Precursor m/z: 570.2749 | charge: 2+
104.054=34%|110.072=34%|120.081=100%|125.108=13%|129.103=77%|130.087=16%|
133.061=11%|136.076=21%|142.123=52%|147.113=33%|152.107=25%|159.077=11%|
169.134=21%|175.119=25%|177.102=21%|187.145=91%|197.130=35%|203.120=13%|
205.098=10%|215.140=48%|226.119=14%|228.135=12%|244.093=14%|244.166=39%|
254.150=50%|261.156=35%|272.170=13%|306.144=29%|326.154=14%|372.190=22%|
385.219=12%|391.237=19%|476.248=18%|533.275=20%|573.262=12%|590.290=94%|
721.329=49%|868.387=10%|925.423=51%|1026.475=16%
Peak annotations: 147.113 is y_1; 261.156 is y_2; 476.248 is y_4; 533.275 is y_5; 590.290 is y_6; 721.329 is y_7; 925.423 is y_9; 1026.475 is y_10; 215.140 is b_2; 129.103 is y_1-H2O; 130.087 is y_1-NH3; 372.190 is y_3-NH3; 573.262 is y_6-NH3; 197.130 is b_2-H2O; 254.150 is b_3-H2O; 187.145 is a_2; 244.166 is a_3; 159.077 is internal TG; 177.102 is internal GF-CO; 205.098 is internal GF; 306.144 is internal TGF; 104.054 is Imm-M; 120.081 is Imm-F
Candidate: LTGFMGGSQNK (highly likely, 90%)
Molecular formula: C48H78N14O16S | Mass error: -7.8 ppm | Explained intensity: 74% | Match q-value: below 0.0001 | From protein: Uncharacterized protein (NCU07287, Q7S980) | Species: Neurospora crassa | Precursor neutral mass: 1138.535 Da | Stretches of unproven order: G3-F4, S8-Q9

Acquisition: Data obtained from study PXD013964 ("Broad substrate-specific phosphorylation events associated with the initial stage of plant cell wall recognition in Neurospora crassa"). The sample material stems from Neurospora crassa. Sample details: strain: FGSC 2489; genotype: wild type; medium: Vogel's salts, pre-grown on 2% sucrose; treatment: cellobiose; dose: 0.5%; time: 2 minute. Peptides were generated by digestion with trypsin. Mass spectrometer used: Q Exactive.